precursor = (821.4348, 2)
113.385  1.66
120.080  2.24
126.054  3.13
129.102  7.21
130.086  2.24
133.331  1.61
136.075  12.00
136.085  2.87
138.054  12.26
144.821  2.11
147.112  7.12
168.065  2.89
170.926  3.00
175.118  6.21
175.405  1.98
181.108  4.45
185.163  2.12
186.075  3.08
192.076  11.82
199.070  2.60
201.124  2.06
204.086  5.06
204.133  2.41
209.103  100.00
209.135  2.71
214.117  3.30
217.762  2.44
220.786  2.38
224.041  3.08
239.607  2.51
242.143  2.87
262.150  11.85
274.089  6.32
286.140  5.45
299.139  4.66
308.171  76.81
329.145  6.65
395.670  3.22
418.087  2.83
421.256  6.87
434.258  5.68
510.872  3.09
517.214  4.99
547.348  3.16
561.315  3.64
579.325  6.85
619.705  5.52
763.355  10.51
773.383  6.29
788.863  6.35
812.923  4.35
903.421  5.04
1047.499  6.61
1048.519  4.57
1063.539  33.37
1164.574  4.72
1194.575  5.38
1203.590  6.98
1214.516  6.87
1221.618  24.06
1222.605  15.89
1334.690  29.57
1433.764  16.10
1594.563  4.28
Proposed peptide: AHVIGTPCSTQISSLK
Reliability: 0.99
Also possible: none found
Molecular formula: C70H120N20O23S
Calculated mass: 1640.8556 Da
Bonds covered: 8 of 15
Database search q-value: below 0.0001
Source protein: Oligodendrocyte-myelin glycoprotein (OMG, P23515)
Protein positions: 247-262
Organism: Homo sapiens
Precursor neutral mass: 1640.855 Da
Explained peaks: {"y1-H2O": 129.102, "y1-NH3": 130.086, "y1": 147.112, "a2": 181.108, "internal IS": 201.124, "b2": 209.103, "b3": 308.171, "b4": 421.256, "y4": 434.258, "y5": 547.348, "b6-H2O": 561.315, "b6": 579.325, "p-NH3^2": 812.923, "y10": 1063.539, "y11": 1164.574, "y12-H2O": 1203.590, "y12": 1221.618, "y13": 1334.690, "y14": 1433.764}

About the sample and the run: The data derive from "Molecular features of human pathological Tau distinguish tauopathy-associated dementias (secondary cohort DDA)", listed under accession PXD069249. The sample material stems from Homo sapiens. Pathological Tau was isolated from post-mortem brain tissue of people with different tauopathies to find disease-specific molecular features. This subset compares progressive supranuclear palsy, corticobasal degeneration and Pick's disease in one brain region (Brodmann area 39). Experimental condition: material: brain tissue, Brodmann area 39; extract: sarkosyl-insoluble fraction; clinical group: progressive supranuclear palsy. Protein digestion was performed with trypsin. The measurements used Q Exactive HF as the mass spectrometer and HCD for fragmentation.